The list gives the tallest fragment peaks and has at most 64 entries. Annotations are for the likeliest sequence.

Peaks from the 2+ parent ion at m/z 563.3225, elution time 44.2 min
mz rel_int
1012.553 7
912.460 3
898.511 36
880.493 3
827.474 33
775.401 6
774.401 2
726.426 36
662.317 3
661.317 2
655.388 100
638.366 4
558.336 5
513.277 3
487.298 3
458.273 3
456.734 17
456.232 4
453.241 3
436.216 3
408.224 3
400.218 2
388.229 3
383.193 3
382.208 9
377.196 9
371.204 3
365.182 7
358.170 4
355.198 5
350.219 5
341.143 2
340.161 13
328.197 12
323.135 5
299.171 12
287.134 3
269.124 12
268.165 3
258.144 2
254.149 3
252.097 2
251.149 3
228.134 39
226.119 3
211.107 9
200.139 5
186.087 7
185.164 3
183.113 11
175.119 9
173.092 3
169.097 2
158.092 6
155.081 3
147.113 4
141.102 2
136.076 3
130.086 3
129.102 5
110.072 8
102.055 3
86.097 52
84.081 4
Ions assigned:
y1 +R: 175.119
y3 +NV: 388.229
y4 +V: 487.298
y5 +A: 558.336
y6 +P: 655.388
y6^2: 328.197
y7 +A: 726.426
y8 +T: 827.474
y9 +A: 898.511
y10 +N: 1012.553
b2 +IN: 228.134
b3 +A: 299.171
b4 +T: 400.218
y1-NH3: 158.092
y3-NH3: 371.204
y6-NH3: 638.366
y9-H2O: 880.493
b2-NH3: 211.107
b4-H2O: 382.208
b4-NH3: 383.193
b5-H2O: 453.241
a2: 200.139
int(AP-CO): 141.102
int(AT-H2O): 155.081
int(AP): 169.097
int(AT): 173.092
int(NA): 186.087
int(PAV): 268.165
int(NAT-H2O): 269.124
int(NAT): 287.134
int(NATA): 358.170
imm L/I: 86.097
Interpretation: INATAPAVNVR
Reliability: 0.99
Formula: C48H84N16O15; Theoretical neutral mass: 1124.6302 Da; Error: +0.2 ppm; Explained intensity: 74%; Protein match: Small heat shock protein (hsp20, D8DTJ5); Organism: Segatella baroniae; Observed mass: 1124.630 Da; Order not shown by the fragments: N9-V10

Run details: Organism of origin: Segatella baroniae B14. Recorded for this sample: strain: B14; material: cells; medium: M2-B. The protease here was trypsin. These are HCD spectra acquired on Q Exactive HF.